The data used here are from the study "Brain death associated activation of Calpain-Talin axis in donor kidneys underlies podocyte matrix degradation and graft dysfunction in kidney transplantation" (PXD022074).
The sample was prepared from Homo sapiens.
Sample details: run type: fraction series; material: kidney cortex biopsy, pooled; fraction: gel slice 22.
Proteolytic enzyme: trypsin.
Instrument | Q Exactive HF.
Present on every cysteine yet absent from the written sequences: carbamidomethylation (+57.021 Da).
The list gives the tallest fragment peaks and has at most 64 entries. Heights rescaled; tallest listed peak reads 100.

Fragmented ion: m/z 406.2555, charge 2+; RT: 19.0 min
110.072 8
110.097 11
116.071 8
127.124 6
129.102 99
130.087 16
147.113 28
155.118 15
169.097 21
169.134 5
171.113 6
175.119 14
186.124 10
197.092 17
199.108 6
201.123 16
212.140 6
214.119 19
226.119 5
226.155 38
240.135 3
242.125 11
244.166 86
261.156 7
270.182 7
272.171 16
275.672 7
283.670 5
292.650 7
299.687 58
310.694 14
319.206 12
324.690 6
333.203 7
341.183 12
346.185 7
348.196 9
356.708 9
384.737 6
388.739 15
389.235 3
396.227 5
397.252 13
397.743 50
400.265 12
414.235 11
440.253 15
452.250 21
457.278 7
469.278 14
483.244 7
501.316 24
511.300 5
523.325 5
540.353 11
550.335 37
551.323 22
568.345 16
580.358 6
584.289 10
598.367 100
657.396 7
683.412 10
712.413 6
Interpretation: [Delta:H(2)C(2)]-KGEKVPK
ID confidence: moderate, 80%
Not ruled out: other - very low, 20%
Interpreted peaks:
- 127.12: a1
- 129.10: y1-H2O
- 130.09: y1-NH3
- 147.11: y1
- 155.12: b1
- 212.14: b2
- 226.16: y2-H2O
- 244.17: y2
- 275.67: b5-H2O^2+
- 324.69: b6-NH3^2+
- 333.20: b6^2+
- 341.18: b3
- 397.25: parent-H2O^2+
- 397.74: parent-NH3^2+
- 414.24: int. GEKV
- 452.25: b4-NH3
- 469.28: b4
- 540.35: a5
- 550.34: b5-H2O
- 551.32: b5-NH3
- 568.35: b5
- 657.40: y6